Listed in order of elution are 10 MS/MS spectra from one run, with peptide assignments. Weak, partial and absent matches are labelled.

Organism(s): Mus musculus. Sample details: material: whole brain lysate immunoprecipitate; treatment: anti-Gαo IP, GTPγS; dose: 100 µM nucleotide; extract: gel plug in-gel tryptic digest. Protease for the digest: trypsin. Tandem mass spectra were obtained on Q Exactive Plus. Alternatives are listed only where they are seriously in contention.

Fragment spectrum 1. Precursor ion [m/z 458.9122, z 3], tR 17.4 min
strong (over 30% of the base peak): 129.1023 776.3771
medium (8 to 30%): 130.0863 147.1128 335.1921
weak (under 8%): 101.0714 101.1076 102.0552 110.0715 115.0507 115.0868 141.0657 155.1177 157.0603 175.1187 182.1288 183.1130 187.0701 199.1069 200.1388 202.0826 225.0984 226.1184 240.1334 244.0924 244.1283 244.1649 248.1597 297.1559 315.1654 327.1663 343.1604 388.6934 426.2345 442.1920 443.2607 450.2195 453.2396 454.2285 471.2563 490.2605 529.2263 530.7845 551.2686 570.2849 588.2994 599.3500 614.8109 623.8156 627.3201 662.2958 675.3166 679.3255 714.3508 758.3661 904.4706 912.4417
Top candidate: KADGVKPQTN(deam)STK (99%)
Modified residues: deamidation on N10
Theoretical neutral mass: 1373.7151 Da
Mass error: -0.2 ppm
Fragment matches: 101.0714: imm. Q; 101.1076: a1; 129.1023: y1-H2O; 130.0863: y1-NH3; 147.1128: y1; 182.1288: b2-H2O; 183.1130: b2-NH3; 187.0701: AD internal; 200.1388: b2; 226.1184: PQ internal; 244.0924: ADG internal; 248.1597: y2; 297.1559: b3-H2O; 315.1654: b3; 327.1663: PQT internal; 335.1921: y3; 343.1604: ADGV internal; 388.6934: y7^2; 442.1920: PQTN(deam) internal; 443.2607: a5; 450.2195: y4; 453.2396: p-NH3^3; 454.2285: b5-NH3; 471.2563: b5; 529.2263: PQTN(deam)S internal; 530.7845: y10^2; 551.2686: y5; 588.2994: y11^2; 599.3500: b6; 614.8109: b12^2; 623.8156: y12^2; 662.2958: y6-NH3; 679.3255: y6; 758.3661: y7-H2O; 776.3771: y7; 904.4706: y8

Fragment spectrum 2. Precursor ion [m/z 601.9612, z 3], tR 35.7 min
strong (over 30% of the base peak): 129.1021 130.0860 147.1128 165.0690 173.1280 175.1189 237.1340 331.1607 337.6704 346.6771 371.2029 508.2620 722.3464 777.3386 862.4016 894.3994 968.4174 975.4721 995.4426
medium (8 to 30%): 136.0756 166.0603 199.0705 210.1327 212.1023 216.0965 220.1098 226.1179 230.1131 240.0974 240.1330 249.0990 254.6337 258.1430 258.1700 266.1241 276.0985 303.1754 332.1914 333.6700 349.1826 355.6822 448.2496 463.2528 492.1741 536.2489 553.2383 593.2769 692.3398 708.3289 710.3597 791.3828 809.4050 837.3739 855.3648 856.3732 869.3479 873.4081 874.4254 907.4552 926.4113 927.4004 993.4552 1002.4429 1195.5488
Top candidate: RVDHTTVTGN(deam)MQTSQK (95%)
Modified residues: deamidation on N10
Theoretical neutral mass: 1802.8581 Da
Mass error: +2.0 ppm
Fragment matches: 129.1021: y1-H2O; 130.0860: y1-NH3; 147.1128: y1; 254.6337: b4^2; 258.1430: y2-NH3; 346.6771: b6-H2O^2; 355.6822: b6^2; 371.2029: b3; 463.2528: y4; 508.2620: b4; 692.3398: b6-H2O; 708.3289: y13-H2O^2; 710.3597: b6; 722.3464: y6; 837.3739: y7; 894.3994: y8; 995.4426: y9; 1195.5488: y11

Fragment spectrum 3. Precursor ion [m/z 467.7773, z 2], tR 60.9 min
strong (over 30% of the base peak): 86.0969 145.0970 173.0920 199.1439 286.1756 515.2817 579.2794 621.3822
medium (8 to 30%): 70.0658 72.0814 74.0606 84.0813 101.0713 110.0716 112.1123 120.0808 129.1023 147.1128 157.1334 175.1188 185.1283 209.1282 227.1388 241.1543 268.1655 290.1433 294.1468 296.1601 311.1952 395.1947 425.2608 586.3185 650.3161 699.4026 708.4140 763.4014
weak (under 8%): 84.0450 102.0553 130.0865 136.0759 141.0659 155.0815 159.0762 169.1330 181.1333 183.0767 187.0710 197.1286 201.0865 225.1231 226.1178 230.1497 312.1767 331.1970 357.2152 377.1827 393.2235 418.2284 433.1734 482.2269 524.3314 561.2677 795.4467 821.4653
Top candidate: (+26)-LSSPVLHR (85%)
Modified residues: an acetaldehyde adduct on the N-terminus
Theoretical neutral mass: 933.5396 Da
Mass error: +0.5 ppm
Fragment matches: 70.0658: imm. P; 72.0814: imm. V; 86.0969: imm. L/I; 110.0716: imm. H; 112.1123: a1; 175.1188: y1; 199.1439: a2; 209.1282: b2-H2O; 227.1388: b2; 286.1756: a3; 296.1601: b3-H2O; 311.1952: y5^2; 312.1767: y2; 425.2608: y3; 524.3314: y4; 621.3822: y5; 708.4140: y6; 795.4467: y7

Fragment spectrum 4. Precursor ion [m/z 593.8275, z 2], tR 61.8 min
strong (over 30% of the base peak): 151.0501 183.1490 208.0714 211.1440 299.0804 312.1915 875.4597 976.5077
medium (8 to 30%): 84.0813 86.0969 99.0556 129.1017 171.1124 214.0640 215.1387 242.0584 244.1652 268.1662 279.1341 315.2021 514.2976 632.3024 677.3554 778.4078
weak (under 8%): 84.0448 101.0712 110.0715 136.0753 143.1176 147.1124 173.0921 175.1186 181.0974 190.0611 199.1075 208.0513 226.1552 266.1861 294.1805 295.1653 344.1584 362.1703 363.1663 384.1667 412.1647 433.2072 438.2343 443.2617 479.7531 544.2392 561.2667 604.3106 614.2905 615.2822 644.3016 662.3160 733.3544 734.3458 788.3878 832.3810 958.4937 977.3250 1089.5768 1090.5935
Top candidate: PLTPTYAQAPK (99%)
Modified residues: none
Theoretical neutral mass: 1185.6394 Da
Mass error: +0.9 ppm
Fragment matches: 84.0448: imm. Q-NH3; 84.0813: imm. K-NH3; 86.0969: imm. L/I; 101.0712: imm. Q; 129.1017: y1-H2O; 136.0753: imm. Y; 147.1124: y1; 171.1124: TP-CO internal; 181.0974: TP-H2O internal; 183.1490: a2; 199.1075: TP internal; 211.1440: b2; 215.1387: LT internal; 226.1552: y2-H2O; 244.1652: y2; 294.1805: b3-H2O; 312.1915: b3; 315.2021: y3; 344.1584: PTY-H2O internal; 362.1703: PTY internal; 363.1663: YAQ internal; 433.2072: PTYA internal; 438.2343: y8^2; 443.2617: y4; 479.7531: y9-H2O^2; 514.2976: y5; 561.2667: PTYAQ internal; 632.3024: PTYAQA internal; 677.3554: y6; 778.4078: y7; 875.4597: y8; 958.4937: y9-H2O; 976.5077: y9

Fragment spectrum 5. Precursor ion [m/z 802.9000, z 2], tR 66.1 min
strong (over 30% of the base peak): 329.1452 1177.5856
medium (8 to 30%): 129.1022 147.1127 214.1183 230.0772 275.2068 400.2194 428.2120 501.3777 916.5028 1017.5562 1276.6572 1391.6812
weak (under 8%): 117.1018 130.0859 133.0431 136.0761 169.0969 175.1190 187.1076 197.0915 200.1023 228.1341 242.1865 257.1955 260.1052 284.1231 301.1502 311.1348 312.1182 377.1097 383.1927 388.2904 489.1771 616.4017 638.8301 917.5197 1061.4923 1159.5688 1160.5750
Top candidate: VNDVC(cam)TN(deam)GQDLIKK (70%); else VNDVC(cam)TNGQ(deam)DLIKK (25%)
Same sequence; the site is what is uncertain.
Fragment matches for the leading candidate: 129.1022: y1-H2O; 130.0859: y1-NH3; 133.0431: imm. C(cam); 147.1127: y1; 197.0915: b2-NH3; 214.1183: b2; 230.0772: ND internal; 242.1865: IK internal; 257.1955: y2-H2O; 260.1052: VC(cam) internal; 275.2068: y2; 301.1502: a3; 311.1348: b3-H2O; 312.1182: b3-NH3; 329.1452: b3; 377.1097: C(cam)TN(deam) internal; 388.2904: y3; 400.2194: a4; 428.2120: b4; 489.1771: NDVC(cam) internal; 501.3777: y4; 616.4017: y5; 638.8301: y11^2; 916.5028: y8; 1017.5562: y9; 1159.5688: y10-H2O; 1177.5856: y10; 1276.6572: y11; 1391.6812: y12

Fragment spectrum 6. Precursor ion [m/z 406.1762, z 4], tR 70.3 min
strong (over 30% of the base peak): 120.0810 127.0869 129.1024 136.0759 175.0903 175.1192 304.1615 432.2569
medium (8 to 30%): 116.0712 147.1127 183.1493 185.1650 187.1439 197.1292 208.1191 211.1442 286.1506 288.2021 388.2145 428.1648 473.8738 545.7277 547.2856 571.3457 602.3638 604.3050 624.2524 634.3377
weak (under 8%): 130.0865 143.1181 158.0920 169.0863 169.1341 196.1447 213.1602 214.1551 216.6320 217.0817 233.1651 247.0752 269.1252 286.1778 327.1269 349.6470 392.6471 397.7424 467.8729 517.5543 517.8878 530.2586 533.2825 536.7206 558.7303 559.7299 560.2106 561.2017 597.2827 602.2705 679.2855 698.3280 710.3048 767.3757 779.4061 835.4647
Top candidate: AMDTLGVEYGDKER + a calcium ion in place of two protons (+37.947 Da) (site open) (90%)
Fragment matches: 136.0759: imm. Y; 158.0920: y1-NH3; 175.0903: a2; 175.1192: y1; 208.1191: y3-NH3^2; 216.6320: y3^2; 217.0817: DT internal; 247.0752: MD internal; 286.1506: y2-H2O; 304.1615: y2; 432.2569: y3; 473.8738: y12^3; 517.5543: y13^3; 517.8878: y13^3 iso1; 530.2586: y4-NH3; 536.7206: y9-H2O^2; 545.7277: y9^2; 547.2856: y4; 602.2705: y10^2; 604.3050: y5; 710.3048: y12^2; 767.3757: y6

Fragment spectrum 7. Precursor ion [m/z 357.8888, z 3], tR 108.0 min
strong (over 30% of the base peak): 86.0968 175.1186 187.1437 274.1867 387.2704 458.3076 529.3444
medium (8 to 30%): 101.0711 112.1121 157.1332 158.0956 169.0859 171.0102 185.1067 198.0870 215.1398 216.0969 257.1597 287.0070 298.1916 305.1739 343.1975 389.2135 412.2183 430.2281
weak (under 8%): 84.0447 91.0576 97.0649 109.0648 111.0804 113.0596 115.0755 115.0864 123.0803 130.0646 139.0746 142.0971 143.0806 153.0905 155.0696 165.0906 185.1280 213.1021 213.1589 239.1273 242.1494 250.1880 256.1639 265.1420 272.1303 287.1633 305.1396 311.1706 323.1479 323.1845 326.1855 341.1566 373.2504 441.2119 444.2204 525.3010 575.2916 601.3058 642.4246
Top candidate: TIQSLAAIVR (99%)
Modified residues: none
Theoretical neutral mass: 1070.6448 Da
Mass error: -0.2 ppm
Fragment matches: 84.0447: imm. Q-NH3; 86.0968: imm. L/I; 101.0711: imm. Q; 115.0864: AA-CO internal; 143.0806: AA internal; 157.1332: LA-CO internal; 175.1186: y1; 185.1280: LA internal; 187.1437: a2; 198.0870: QS-H2O internal; 213.1589: IV internal; 215.1398: b2; 216.0969: QS internal; 242.1494: IQ internal; 256.1639: LAA internal; 257.1597: y2-NH3; 274.1867: y2; 343.1975: b3; 387.2704: y3; 412.2183: b4-H2O; 430.2281: b4; 458.3076: y4; 525.3010: b5-H2O; 529.3444: y5; 642.4246: y6

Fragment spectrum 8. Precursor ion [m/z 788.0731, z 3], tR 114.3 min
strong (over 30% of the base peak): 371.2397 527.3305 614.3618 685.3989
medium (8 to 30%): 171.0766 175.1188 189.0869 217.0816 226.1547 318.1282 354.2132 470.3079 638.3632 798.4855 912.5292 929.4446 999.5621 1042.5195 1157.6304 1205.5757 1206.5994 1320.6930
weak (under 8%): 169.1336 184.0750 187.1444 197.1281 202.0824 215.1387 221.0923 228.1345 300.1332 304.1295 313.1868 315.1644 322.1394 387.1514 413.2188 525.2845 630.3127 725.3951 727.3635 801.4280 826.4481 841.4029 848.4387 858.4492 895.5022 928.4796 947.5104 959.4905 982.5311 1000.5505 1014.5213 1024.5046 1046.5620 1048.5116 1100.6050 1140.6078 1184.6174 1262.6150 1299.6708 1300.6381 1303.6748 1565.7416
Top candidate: SETSPKPW(ox)IYGTSNLASGVPVR (70%)
Fragment matches: 169.1336: VP-CO internal; 175.1188: y1; 189.0869: a2; 197.1281: VP internal; 202.0824: SN internal; 217.0816: b2; 221.0923: YG internal; 226.1547: PK internal; 228.1345: NL internal; 300.1332: PW(ox) internal; 304.1295: YGT-H2O internal; 313.1868: SPK internal; 315.1644: SNL internal; 318.1282: b3; 322.1394: YGT internal; 354.2132: y3-NH3; 371.2397: y3; 387.1514: b4-H2O; 413.2188: PW(ox)I internal; 470.3079: y4; 525.2845: PKPW(ox) internal; 527.3305: y5; 614.3618: y6; 630.3127: b6; 638.3632: PKPW(ox)I internal; 685.3989: y7; 727.3635: b7; 798.4855: y8; 801.4280: PKPW(ox)IY internal; 858.4492: y16-NH3^2; 895.5022: y9-NH3; 912.5292: y9; 929.4446: b8; 982.5311: y10-NH3; 999.5621: y10; 1014.5213: y19-NH3^2; 1024.5046: b9-H2O; 1042.5195: b9; 1100.6050: y11; 1140.6078: y12-NH3; 1157.6304: y12; 1205.5757: b10; 1262.6150: b11; 1303.6748: y13-NH3; 1320.6930: y13

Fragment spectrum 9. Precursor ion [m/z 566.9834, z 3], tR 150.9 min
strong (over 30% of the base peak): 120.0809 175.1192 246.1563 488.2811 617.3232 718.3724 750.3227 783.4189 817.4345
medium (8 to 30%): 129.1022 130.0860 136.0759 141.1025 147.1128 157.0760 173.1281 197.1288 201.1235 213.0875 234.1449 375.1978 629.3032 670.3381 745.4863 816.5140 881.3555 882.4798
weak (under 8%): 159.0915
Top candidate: (ac)-KQELELVVTELEAR (40%)
Fragment matches: 173.1281: VT-CO internal; 175.1192: y1; 201.1235: VT internal; 246.1563: y2; 375.1978: y3; 488.2811: y4; 617.3232: y5; 670.3381: b5; 718.3724: y6; 783.4189: b6; 817.4345: y7; 882.4798: b7

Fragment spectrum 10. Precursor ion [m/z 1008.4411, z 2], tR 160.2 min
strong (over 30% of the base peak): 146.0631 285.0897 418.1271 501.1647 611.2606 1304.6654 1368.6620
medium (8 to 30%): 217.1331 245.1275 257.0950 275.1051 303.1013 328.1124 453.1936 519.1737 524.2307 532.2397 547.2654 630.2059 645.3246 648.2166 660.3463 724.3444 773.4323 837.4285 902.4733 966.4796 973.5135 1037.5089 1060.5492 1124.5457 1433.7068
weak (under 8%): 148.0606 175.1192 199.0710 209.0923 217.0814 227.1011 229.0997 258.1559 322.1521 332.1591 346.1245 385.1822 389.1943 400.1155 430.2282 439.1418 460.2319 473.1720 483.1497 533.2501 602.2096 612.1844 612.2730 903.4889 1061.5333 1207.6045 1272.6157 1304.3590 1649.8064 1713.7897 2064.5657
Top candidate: (ac)-MEDTEPFSAELLSAMM(ox)R (80%); else (ac)-MEDTEPFSAELLSAM(ox)MR (5%)
Same sequence; the site is what is uncertain.
Fragment matches for the leading candidate: 146.0631: a1; 175.1192: y1; 199.0710: DT-H2O internal; 209.0923: EP-H2O internal; 217.0814: DT internal; 217.1331: PF-CO internal; 227.1011: EP internal; 245.1275: PF internal; 258.1559: y2-CH4SO; 275.1051: a2; 285.0897: b2-H2O; 303.1013: b2; 322.1521: y2; 328.1124: EDT-H2O internal; 332.1591: PFS internal; 346.1245: EDT internal; 389.1943: y3-CH4SO; 400.1155: b3-H2O; 418.1271: b3; 453.1936: y3; 460.2319: y4-CH4SO; 501.1647: b4-H2O; 519.1737: b4; 524.2307: y4; 532.2397: PFSAE internal; 547.2654: y5-CH4SO; 611.2606: y5; 630.2059: b5-H2O; 645.3246: PFSAEL internal; 648.2166: b5; 660.3463: y6-CH4SO; 724.3444: y6; 773.4323: y7-CH4SO; 837.4285: y7; 902.4733: y8-CH4SO; 966.4796: y8; 973.5135: y9-CH4SO; 1037.5089: y9; 1060.5492: y10-CH4SO; 1124.5457: y10; 1207.6045: y11-CH4SO; 1304.6654: y12-CH4SO; 1368.6620: y12; 1433.7068: y13-CH4SO; 1713.7897: y15